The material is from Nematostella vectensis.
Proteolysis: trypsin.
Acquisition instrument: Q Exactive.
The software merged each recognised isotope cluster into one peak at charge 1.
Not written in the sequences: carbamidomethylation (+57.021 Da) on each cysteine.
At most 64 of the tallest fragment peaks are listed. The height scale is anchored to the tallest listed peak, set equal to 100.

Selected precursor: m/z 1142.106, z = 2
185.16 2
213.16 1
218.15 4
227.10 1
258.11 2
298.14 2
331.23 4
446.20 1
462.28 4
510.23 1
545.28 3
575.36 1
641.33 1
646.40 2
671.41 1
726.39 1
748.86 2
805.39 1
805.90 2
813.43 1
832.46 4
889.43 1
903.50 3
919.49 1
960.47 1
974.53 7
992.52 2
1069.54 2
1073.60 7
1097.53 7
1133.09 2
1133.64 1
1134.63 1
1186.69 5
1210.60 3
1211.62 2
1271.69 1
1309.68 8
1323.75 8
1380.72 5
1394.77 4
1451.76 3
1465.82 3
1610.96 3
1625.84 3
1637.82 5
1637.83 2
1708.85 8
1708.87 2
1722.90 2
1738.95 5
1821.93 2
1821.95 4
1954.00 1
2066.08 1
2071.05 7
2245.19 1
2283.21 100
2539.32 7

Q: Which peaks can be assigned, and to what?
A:
m/z 218.15: y2
m/z 331.23: y3
m/z 462.28: y4
m/z 575.36: y5
m/z 646.40: y6
m/z 832.46: y8
m/z 903.50: y9
m/z 974.53: y10
m/z 1073.60: y11
m/z 1186.69: y12
m/z 1323.75: y13
m/z 1394.77: y14
m/z 1465.82: y15
m/z 1625.84: y16
m/z 813.43: y16^2+
m/z 1738.95: y17
m/z 992.52: y19^2+
m/z 2071.05: y20
m/z 213.16: b2
m/z 545.28: b5
m/z 889.43: b8
m/z 960.47: b9
m/z 1097.53: b10
m/z 1210.60: b11
m/z 1309.68: b12
m/z 1380.72: b13
m/z 1451.76: b14
m/z 726.39: b14^2+
m/z 1637.82: b16
m/z 1708.85: b17
m/z 1821.93: b18
m/z 2066.08: b20
m/z 641.33: b6-17
m/z 185.16: a2
m/z 1133.09: precursor-18^2+
m/z 2283.21: precursor
m/z 258.11: int. AGE

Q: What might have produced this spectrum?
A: VISNMLCAAHLVAAGEALMLAK, probability 0.99

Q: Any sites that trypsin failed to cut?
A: No.

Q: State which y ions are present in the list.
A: y2, y3, y4, y5, y6, y8, y9, y10, y11, y12, y13, y14, y15, y16, y17, y19 and y20.